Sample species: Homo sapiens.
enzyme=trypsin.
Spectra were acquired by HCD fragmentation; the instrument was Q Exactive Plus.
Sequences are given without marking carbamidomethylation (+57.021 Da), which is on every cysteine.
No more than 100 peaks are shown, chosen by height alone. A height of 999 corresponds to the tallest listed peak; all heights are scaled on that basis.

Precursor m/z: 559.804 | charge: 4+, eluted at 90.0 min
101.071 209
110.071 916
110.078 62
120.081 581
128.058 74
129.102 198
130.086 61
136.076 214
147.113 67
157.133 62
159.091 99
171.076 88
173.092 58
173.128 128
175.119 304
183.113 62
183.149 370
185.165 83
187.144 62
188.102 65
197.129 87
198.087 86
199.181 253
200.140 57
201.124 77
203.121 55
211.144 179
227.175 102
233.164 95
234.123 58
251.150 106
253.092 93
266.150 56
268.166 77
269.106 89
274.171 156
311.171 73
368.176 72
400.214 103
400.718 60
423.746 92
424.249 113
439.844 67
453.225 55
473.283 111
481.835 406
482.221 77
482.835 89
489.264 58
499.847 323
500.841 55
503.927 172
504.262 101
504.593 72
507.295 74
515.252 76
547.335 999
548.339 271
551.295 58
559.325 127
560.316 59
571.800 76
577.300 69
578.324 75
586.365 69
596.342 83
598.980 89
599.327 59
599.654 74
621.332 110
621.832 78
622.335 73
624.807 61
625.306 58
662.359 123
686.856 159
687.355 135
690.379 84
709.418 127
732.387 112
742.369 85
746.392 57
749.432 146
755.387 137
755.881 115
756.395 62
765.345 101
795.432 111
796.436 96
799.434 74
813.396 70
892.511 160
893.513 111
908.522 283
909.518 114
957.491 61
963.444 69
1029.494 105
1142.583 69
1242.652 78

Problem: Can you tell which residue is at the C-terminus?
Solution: R (arginine).

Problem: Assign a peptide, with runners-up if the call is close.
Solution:
  QSLLTAIHMVLTEHDPFKR | very high

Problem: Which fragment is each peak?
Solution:
* 101.071 = a1
* 110.071 = H immonium
* 120.081 = F immonium
* 173.092 = int(TA)
* 173.128 = int(SL-CO)
* 175.119 = y1
* 183.113 = y4^3
* 188.102 = a2
* 198.087 = b2-H2O
* 199.181 = int(LL-CO)
* 201.124 = int(SL)
* 227.175 = int(LL)
* 251.150 = int(IH)
* 253.092 = int(HD)
* 269.106 = int(HM)
* 274.171 = y4^2
* 311.171 = b3-H2O
* 368.176 = int(HMV)
* 400.214 = y6^2
* 400.718 = y6^2 isotope
* 423.746 = b8-H2O^2
* 424.249 = b4-H2O
* 453.225 = int(AIHM)
* 489.264 = b9-H2O^2
* 503.927 = y12^3
* 504.262 = y12^3 isotope
* 504.593 = y12^3 2nd isotope
* 515.252 = y8^2
* 547.335 = y4
* 548.339 = y4 isotope
* 571.800 = y9^2
* 596.342 = b6-H2O
* 598.980 = y15^3
* 621.332 = y10^2
* 621.832 = y10^2 isotope
* 622.335 = y10^2 2nd isotope
* 662.359 = y5
* 686.856 = y11^2
* 687.355 = y11^2 isotope
* 709.418 = b7-H2O
* 755.387 = y12^2
* 1029.494 = y8
* 1142.583 = y9

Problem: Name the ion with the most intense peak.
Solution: The ion at m/z 547.335 is y4, corresponding to the last 4 residues (PFKR), charge 1+.

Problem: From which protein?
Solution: RUN domain-containing protein 1 (RUNDC1, Q96C34), residues 514 to 532.